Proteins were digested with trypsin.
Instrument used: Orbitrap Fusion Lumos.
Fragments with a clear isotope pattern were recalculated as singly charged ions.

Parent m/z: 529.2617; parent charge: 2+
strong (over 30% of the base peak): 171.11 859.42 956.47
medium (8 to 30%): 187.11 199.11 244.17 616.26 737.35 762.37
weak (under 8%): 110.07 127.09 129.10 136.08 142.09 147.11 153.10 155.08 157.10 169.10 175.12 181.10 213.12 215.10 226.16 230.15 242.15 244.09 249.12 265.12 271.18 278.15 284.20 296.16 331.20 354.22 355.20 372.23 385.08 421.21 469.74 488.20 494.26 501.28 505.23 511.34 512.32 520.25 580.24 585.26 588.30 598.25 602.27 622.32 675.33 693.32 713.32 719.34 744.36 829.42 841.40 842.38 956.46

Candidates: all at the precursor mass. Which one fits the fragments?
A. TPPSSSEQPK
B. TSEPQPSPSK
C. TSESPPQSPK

A, i.e. TPPSSSEQPK. Count of matched b and y ions: 11 for A, 3 for B and 4 for C.

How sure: 99%
Fragment matches:
y1-H2O: 129.10
y1: 147.11
a2: 171.11
b2-H2O: 181.10
b2: 199.11
y2-H2O: 226.16
y2: 244.17
b3-H2O: 278.15
b3: 296.16
y3-H2O: 354.22
y3-NH3: 355.20
y3: 372.23
y8-H2O++: 421.21
y9-H2O++: 469.74
internal-PSSSE: 488.20
y4: 501.28
precursor-H2O++: 520.25
internal-PPSSSE: 585.26
y5: 588.30
internal-PSSSEQ: 616.26
y6: 675.33
y7-H2O: 744.36
y7: 762.37
y8-H2O: 841.40
y8-NH3: 842.38
y8: 859.42
y9: 956.47